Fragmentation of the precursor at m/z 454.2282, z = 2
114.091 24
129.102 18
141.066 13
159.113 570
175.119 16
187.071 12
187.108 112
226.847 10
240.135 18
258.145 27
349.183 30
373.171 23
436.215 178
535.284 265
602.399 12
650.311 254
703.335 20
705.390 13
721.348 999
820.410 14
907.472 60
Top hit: SVADVSSSR
Match probability: 99%
Modified residues: none | Monoisotopic mass: 906.4407 Da | Error: +1.3 ppm | Share of listed intensity explained: 94% | Backbone bonds with an ion: 7 of 8 | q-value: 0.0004 | Protein match: Proton-coupled folate transporter (SLC46A1, Q96NT5) | Residues: 167-175 | Species: Homo sapiens | Neutral mass: 906.442 Da
Labelled peaks:
175.119	y1
349.183	y3
436.215	y4
535.284	y5
650.311	y6
721.348	y7
820.410	y8
187.108	b2
258.145	b3
373.171	b4
703.335	y7-18
240.135	b3-18
159.113	a2
187.071	int(AD)

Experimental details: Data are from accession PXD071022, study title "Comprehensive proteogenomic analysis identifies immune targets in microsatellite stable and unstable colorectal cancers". Source species: Homo sapiens. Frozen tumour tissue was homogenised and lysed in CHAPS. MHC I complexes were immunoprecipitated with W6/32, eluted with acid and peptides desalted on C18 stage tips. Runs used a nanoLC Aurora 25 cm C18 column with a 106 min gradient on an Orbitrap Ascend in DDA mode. Sample details: material: primary tumor tissue (colon); clinical group: colorectal adenocarcinoma; extract: HLA class I peptides (W6/32 immunoprecipitation). No protease step here; the peptides were measured undigested. The data come from Orbitrap Ascend.